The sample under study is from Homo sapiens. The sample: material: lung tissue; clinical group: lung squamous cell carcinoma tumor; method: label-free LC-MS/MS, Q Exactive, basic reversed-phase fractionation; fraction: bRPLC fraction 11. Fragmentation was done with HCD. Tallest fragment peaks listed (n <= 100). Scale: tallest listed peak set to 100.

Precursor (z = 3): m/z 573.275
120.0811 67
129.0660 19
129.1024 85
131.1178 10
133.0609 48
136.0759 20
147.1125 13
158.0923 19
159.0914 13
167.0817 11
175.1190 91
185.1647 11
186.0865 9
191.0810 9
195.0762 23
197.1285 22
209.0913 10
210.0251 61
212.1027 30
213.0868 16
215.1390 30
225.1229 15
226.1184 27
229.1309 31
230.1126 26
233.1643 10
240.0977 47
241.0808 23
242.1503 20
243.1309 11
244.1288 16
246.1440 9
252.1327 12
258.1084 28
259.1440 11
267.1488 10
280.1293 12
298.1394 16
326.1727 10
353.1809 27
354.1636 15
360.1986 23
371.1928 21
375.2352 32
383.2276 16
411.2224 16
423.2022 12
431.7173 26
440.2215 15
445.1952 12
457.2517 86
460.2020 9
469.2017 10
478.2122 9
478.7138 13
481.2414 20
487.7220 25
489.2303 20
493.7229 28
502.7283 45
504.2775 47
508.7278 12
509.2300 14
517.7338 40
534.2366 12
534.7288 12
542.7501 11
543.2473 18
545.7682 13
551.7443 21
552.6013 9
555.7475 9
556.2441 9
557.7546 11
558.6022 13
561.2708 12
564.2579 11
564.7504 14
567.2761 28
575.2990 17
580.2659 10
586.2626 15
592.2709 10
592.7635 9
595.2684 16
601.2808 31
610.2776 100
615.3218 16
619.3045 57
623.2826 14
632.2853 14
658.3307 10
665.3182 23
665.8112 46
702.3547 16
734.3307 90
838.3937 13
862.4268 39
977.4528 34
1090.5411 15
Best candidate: QEIQELDKDDESLR - high, 90%
Modifications: none | Elemental formula: C70H116N20O30 | Calculated mass: 1716.8166 Da | Bond coverage: 10 of 13 | Protein: Rho GDP-dissociation inhibitor 1 (ARHGDIA, P52565) | Location: 36-49 | Protein's organism: Homo sapiens | Measured neutral mass: 1716.803 Da | Order not shown by the fragments: Q1-E2, Q4-E5, S12-L13
Peak identities: 175.1190 -> y1 | 375.2352 -> y3 | 504.2775 -> y4 | 619.3045 -> y5 | 734.3307 -> y6 | 862.4268 -> y7 | 431.7173 -> y7 2+ | 977.4528 -> y8 | 489.2303 -> y8 2+ | 1090.5411 -> y9 | 545.7682 -> y9 2+ | 258.1084 -> b2 | 371.1928 -> b3 | 158.0923 -> y1-NH3 | 244.1288 -> y4-NH3 2+ | 423.2022 -> y7-NH3 2+ | 665.3182 -> y11-H2O 2+ | 665.8112 -> y11-NH3 2+ | 240.0977 -> b2-H2O | 241.0808 -> b2-NH3 | 353.1809 -> b3-H2O | 354.1636 -> b3-NH3 | 481.2414 -> b4-H2O | 610.2776 -> b5-H2O | 838.3937 -> b7-H2O | 230.1126 -> a2 | 567.2761 -> precursor-H2O 3+ | 242.1503 -> int(IQ) | 445.1952 -> int(DESL)